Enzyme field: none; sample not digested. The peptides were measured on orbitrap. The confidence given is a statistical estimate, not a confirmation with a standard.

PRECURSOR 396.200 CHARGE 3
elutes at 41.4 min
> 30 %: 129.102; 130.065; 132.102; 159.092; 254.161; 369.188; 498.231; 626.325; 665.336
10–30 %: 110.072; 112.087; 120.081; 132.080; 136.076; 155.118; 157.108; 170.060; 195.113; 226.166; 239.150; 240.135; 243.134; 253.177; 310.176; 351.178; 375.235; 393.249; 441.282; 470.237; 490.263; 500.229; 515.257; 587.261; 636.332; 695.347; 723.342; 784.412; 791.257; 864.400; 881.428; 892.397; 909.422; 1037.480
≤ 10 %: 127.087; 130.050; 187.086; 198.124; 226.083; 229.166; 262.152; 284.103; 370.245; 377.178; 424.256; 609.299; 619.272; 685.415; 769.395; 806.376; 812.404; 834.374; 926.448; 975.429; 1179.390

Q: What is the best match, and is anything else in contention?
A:
- RPDEKWNEL, confident

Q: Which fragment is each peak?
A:
132.10 y1
254.16 b2
369.19 b3
498.23 b4
626.33 b5
812.40 b6
926.45 b7
243.13 y2-H2O
351.18 b3-H2O
609.30 b5-NH3
909.42 b7-NH3
1037.48 b8-H2O
226.17 a2
470.24 a4
784.41 a6
112.09 R-NH3 immonium
159.09 W immonium

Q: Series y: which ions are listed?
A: y1.